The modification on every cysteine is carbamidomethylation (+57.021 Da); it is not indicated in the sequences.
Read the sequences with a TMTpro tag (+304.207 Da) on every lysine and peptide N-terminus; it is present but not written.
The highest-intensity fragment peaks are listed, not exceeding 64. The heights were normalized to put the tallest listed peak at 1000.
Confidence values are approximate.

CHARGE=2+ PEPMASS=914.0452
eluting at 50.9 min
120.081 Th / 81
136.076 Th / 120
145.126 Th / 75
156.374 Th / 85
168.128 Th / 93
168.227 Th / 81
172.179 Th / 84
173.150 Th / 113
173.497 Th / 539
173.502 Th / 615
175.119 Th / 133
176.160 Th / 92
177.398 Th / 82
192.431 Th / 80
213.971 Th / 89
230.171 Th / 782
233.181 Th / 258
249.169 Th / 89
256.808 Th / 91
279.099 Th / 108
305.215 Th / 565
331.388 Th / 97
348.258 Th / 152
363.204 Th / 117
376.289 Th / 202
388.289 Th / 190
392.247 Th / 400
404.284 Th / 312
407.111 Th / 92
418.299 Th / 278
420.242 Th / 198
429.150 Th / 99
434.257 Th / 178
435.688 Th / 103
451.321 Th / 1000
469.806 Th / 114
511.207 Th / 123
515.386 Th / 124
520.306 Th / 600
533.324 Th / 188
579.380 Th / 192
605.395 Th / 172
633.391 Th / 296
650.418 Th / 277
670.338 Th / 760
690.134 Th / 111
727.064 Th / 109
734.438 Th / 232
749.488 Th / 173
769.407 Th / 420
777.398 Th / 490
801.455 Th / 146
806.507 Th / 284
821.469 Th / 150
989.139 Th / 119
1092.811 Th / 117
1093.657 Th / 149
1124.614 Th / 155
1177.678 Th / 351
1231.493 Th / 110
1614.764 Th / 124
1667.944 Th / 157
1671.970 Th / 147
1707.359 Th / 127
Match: SQLTSLSGVAQK, 0.99
PTMs: only the fixed ones
Elemental formula: C67[13C]14H141N17[15N]4O25
Monoisotopic mass: 1826.0759 Da
Precursor error: -0.0 ppm
Explained intensity: 34%
Bonds covered: 10 of 11
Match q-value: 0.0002
Peak annotations:
  305.22 whole tag
  392.25 b1
  451.32 y1
  520.31 b2
  579.38 y2
  605.40 a3
  633.39 b3
  650.42 y3
  734.44 b4
  749.49 y4
  806.51 y5
  821.47 b5
  1093.66 y8
  1177.68 b9

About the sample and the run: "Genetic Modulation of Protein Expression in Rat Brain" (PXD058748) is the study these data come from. Taxon: Rattus norvegicus. Recorded for this sample: material: whole brain. The protease used was trypsin. MS/MS on Orbitrap Fusion, fragmentation by HCD.